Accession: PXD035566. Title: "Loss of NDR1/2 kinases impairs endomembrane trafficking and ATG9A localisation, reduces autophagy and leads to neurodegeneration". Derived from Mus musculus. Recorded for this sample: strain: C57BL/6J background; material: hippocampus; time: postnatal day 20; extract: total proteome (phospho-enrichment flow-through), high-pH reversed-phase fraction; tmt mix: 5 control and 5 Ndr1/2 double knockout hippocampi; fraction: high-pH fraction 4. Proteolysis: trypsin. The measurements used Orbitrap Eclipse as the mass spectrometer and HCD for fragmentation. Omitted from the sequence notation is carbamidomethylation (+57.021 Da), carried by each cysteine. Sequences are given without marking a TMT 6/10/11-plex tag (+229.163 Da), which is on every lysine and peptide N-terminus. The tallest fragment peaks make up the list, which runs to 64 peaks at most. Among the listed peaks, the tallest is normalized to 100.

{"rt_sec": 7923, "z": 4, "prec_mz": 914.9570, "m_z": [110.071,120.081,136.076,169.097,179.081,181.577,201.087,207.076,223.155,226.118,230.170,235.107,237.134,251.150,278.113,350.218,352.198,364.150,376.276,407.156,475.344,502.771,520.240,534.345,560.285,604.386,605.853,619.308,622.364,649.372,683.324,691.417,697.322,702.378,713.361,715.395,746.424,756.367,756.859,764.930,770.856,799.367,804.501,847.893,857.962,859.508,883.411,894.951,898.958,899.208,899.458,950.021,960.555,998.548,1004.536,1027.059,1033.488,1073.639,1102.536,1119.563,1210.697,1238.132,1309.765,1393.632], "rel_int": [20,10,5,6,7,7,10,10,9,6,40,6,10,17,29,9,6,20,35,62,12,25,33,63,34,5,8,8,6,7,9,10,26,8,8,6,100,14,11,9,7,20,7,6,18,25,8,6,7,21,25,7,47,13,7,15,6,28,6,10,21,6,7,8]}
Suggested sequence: FGRELGDDCNFGPALGEVGEAM(+15.99)RELSEVK 90%
Modified residues: oxidation on M22; Formula: C151[13C]8H252N40[15N]2O52S2; Calculated mass: 3655.8016 Da; Mass error: -0.7 ppm; Matched intensity: 32%; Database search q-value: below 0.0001; Species: Mus musculus; Residues whose order the peaks leave open: F1-D7, C9-N10, L15-E24
Fragment ions:
y1	376.276
y2	475.344
y3	604.386
y4	691.417
y5	804.501
b7	1004.536
b7(2+)	502.771
b8	1119.563
b8(2+)	560.285
b10	1393.632
b10(2+)	697.322
b11(2+)	770.856
b12(2+)	799.367
b13(2+)	847.893
b14(2+)	883.411
b4-NH3	702.378
b8-NH3	1102.536
parent-CH4SO(4+)	898.958
int GPA	226.118
immonium F	120.081
cleaved tag	230.170
parent-CH4SO(4+)+i	899.208
parent-CH4SO(4+)+2i	899.458